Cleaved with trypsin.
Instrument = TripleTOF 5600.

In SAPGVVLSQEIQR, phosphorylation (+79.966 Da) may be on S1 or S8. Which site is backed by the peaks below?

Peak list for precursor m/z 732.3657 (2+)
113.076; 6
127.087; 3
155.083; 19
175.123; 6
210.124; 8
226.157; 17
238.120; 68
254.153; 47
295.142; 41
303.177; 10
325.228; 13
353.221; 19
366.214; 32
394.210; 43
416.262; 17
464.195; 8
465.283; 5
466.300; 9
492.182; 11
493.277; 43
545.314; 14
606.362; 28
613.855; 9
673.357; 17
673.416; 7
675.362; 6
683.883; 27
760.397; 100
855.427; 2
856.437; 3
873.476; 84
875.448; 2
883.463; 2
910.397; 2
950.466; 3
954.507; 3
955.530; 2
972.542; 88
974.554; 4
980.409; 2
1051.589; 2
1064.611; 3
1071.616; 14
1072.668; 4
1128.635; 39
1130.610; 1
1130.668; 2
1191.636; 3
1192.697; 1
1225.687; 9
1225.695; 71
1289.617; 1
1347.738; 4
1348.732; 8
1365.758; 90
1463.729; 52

Putting the modification on S1 matches y6 at 760.397, y7 at 873.476 and y8 at 972.542; putting it on S8 does not. The peptide is S(ph)APGVVLSQEIQR; the site is S1.

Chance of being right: 99%
Annotation:
* 127.087 = PG-CO internal
* 155.083 = PG internal
* 238.120 = b3-H3PO4
* 295.142 = b4-H3PO4
* 303.177 = y2
* 353.221 = PGVV internal
* 394.210 = b5-H3PO4
* 416.262 = y3
* 466.300 = PGVVL internal
* 492.182 = b5
* 493.277 = b6-H3PO4
* 545.314 = y4
* 606.362 = b7-H3PO4
* 673.357 = y5
* 760.397 = y6
* 856.437 = y7-NH3
* 873.476 = y7
* 955.530 = y8-NH3
* 972.542 = y8
* 1071.616 = y9
* 1128.635 = y10
* 1191.636 = b12-H3PO4
* 1225.687 = y11
* 1289.617 = b12
* 1463.729 = precursor